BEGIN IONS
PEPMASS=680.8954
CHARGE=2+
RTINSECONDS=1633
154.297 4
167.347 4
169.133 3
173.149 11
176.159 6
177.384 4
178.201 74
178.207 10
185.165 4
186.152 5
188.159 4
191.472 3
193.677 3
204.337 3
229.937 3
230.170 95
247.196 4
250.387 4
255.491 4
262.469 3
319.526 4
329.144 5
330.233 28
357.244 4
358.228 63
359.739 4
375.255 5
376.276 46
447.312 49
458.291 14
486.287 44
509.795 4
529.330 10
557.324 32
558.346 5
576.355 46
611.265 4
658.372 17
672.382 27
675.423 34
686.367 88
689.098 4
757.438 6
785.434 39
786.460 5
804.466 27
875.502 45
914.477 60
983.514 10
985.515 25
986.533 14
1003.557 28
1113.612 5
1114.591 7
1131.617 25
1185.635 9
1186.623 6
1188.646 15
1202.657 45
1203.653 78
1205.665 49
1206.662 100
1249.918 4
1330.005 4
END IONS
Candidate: (tmt)-QQAEVEAK(tmt) [99%]
Modifications: a TMT 6/10/11-plex tag on the N-terminus and a TMT 6/10/11-plex tag on K8; Molecular formula: C53[13C]8H103N13[15N]2O19; Theoretical neutral mass: 1359.7764 Da; Error: -0.1 ppm; Matched intensity: 61%; Bonds covered: 7 of 7; Residues the ladder does not order: none
Ion assignments:
ion	m/z
intact tag	230.17
b4	686.37
b1	358.23
b6	914.48
y2	447.31
y3	576.36
y1	376.28
y6	875.50
b2	486.29
b5	785.43
y4	675.42
b3	557.32
a1	330.23
y7	1003.56
y5	804.47
prec-NH3^2	672.38
b7	985.52
a4	658.37
y7-NH3	986.53
a2	458.29
a3	529.33
a5	757.44
y5-H2O	786.46
int(QAE)	329.14
y3-H2O	558.35

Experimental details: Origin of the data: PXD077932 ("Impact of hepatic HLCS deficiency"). Sample from Mus musculus. The sample: run type: fraction series; material: liver; genotype: Hlcs floxed; time: 24 h fasted; tmt mix: eGFP-injected control and iCre-injected Hlcs liver knockout; fraction: 23. Digestion protease: trypsin. The instrument in this experiment was Orbitrap Fusion Lumos; ions were fragmented by HCD.